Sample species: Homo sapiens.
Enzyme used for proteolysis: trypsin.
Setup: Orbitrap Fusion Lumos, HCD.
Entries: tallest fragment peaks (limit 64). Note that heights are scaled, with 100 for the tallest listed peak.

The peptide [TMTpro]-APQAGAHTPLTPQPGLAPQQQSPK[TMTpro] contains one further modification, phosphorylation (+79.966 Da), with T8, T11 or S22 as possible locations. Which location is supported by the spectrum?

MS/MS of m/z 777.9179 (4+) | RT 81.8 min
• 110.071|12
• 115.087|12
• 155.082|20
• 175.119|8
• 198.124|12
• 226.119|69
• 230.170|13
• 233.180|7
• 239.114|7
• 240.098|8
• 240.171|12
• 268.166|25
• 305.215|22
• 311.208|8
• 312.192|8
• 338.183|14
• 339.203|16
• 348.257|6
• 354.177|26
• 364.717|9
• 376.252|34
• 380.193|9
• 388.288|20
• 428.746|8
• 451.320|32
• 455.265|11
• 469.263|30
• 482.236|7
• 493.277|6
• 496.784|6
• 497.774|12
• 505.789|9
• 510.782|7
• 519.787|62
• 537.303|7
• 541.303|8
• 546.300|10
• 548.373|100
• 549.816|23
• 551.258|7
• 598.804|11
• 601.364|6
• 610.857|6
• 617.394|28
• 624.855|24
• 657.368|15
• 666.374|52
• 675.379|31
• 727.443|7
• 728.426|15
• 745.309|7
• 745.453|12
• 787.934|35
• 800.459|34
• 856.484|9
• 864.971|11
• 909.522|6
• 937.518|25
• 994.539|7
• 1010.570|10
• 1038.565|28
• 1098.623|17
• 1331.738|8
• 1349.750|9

With the modification on S22 there is a fit to y7^2 at 598.804, b11^2 at 675.379 and b13^2 at 787.934; with it on T11 there is not. The evidence from b8^2 at 519.787, b11^2 at 675.379 and b13^2 at 787.934 fits S22 and not T8. The residue carrying it is S22: [TMTpro]-APQAGAHTPLTPQPGLAPQQQS[Phospho]PK[TMTpro].

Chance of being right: 99%
Peak identities: 110.071: imm(H) | 155.082: int PG | 198.124: int PQ-28 | 226.119: int PQ | 239.114: int HT | 268.166: int PGL | 305.215: whole tag | 312.192: int TPL | 339.203: int PGLA | 348.257: a1 | 354.177: int PQQ | 376.252: b1 | 380.193: int PQPG | 451.320: y1 | 469.263: b7^2 | 482.236: int PQQQ | 493.277: int PQPGL | 510.782: b8-18^2 | 519.787: b8^2 | 537.303: int PLTPQ | 548.373: y2 | 549.816: y7-98^2 | 598.804: y7^2 | 601.364: b3 | 617.394: y3-98 | 624.855: b10^2 | 666.374: b11-18^2 | 675.379: b11^2 | 745.453: y4-98 | 787.934: b13^2 | 800.459: b6 | 864.971: b15^2 | 909.522: a7 | 937.518: b7 | 1010.570: a8 | 1038.565: b8 | 1098.623: y7-98 | 1331.738: b11-18 | 1349.750: b11